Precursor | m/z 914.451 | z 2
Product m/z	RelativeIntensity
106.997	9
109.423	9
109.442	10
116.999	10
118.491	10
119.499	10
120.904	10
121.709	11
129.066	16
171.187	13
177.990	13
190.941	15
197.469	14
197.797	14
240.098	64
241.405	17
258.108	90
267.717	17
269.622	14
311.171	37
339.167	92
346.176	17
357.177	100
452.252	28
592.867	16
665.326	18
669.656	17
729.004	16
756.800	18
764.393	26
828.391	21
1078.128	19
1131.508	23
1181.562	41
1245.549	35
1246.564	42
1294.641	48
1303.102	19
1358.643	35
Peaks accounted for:
665.326,y6
828.391,y7
1131.508,y9
1245.549,y10
1358.643,y11
258.108,b2
357.177,b3
764.393,y7-64
1181.562,y10-64
1294.641,y11-64
240.098,b2-18
339.167,b3-18
452.252,b4-18
Ranked matches: {"EQVIINTW[Oxidation]YGGEM[Oxidation]KK": "favoured"}
Neutral mass: 1826.887 Da

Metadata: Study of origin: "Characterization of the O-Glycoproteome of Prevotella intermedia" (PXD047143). The sample comes from Prevotella intermedia ATCC 25611 = DSM 20706. Proteins were cut into peptides with trypsin. Mass spectrometer: Orbitrap Fusion Lumos.